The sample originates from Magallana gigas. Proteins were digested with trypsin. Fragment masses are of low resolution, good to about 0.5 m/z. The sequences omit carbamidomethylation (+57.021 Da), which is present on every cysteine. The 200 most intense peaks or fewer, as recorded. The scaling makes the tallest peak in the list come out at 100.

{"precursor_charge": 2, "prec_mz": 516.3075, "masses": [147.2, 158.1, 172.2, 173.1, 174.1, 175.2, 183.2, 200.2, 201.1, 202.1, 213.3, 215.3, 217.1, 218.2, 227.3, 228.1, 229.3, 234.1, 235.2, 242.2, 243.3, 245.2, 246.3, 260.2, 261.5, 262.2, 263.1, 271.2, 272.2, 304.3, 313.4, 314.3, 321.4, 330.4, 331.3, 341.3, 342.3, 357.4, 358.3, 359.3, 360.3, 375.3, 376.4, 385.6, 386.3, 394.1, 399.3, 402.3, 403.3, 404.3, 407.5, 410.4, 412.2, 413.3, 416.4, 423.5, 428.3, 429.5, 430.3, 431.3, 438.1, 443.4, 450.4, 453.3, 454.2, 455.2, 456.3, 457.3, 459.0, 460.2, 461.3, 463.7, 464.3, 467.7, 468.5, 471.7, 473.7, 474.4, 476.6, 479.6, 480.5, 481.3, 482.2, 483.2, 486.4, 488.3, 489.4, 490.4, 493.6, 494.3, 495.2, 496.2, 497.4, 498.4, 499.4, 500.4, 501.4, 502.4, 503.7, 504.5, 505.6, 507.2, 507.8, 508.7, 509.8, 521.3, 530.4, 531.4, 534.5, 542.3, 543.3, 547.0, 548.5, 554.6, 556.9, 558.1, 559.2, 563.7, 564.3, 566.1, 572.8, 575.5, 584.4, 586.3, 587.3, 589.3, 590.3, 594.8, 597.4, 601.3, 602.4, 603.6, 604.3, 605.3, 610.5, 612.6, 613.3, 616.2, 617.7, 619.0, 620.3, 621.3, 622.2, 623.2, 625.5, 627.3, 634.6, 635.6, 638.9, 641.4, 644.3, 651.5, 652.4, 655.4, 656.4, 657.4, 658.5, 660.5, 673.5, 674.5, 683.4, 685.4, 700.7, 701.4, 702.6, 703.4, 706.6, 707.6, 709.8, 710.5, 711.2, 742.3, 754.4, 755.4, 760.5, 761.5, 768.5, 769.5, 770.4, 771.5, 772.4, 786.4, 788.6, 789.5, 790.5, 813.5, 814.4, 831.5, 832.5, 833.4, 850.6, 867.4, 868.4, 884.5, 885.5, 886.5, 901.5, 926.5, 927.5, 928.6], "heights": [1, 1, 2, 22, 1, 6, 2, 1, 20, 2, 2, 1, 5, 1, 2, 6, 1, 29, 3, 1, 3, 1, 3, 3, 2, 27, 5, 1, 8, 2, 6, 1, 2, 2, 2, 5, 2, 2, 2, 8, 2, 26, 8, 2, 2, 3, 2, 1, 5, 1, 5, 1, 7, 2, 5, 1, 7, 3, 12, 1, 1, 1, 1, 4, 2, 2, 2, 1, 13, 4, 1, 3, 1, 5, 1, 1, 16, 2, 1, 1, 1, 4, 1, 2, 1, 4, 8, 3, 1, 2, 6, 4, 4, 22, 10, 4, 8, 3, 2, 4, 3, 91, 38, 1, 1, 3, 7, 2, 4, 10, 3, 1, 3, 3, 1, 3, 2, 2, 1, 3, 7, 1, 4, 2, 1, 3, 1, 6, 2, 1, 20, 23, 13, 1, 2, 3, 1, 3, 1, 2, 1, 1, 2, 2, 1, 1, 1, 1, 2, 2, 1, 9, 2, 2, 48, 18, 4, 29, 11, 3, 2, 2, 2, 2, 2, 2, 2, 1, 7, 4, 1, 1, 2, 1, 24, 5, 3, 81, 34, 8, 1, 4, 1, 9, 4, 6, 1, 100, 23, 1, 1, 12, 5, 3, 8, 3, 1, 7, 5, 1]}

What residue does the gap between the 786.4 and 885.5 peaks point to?
That is a gap of 99.1, so it matches valine (V) (residue mass 99.1).

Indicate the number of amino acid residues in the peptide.
Peptide length = 11 residues.

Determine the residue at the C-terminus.
Lysine, K.

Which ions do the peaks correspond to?
m/z 246.3: y_2 +VK
m/z 430.3: y_4 +AL
m/z 501.4: y_5 +A
m/z 673.5: y_7 +AT
m/z 760.5: y_8 +S
m/z 831.5: y_9 +A
m/z 201.1: b_2 +SI
m/z 272.2: b_3 +A
m/z 786.4: b_9
m/z 885.5: b_10 +V
m/z 228.1: y_2-18
m/z 813.5: y_9-18
m/z 412.2: b_5-18
m/z 768.5: b_9-18
m/z 867.4: b_10-18
m/z 173.1: a_2
m/z 602.4: y_6 or b_7
m/z 656.4: y_7-17 or b_8-17
m/z 507.2: parent-18^2
m/z 413.3: b_5-18+i
m/z 431.3: y_4+i
m/z 502.4: y_5+i
m/z 674.5: y_7+i
m/z 761.5: y_8+i
m/z 814.4: y_9-18+i
m/z 832.5: y_9+i
m/z 868.4: b_10-18+i
m/z 886.5: b_10+i

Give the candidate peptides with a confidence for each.
SIASATAALVK 99%

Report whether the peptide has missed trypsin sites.
No site was missed.

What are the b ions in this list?
b2, b3, b9 and b10.

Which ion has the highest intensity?
m/z 831.5 = y_9; the last 9 residues (ASATAALVK), charge 1+.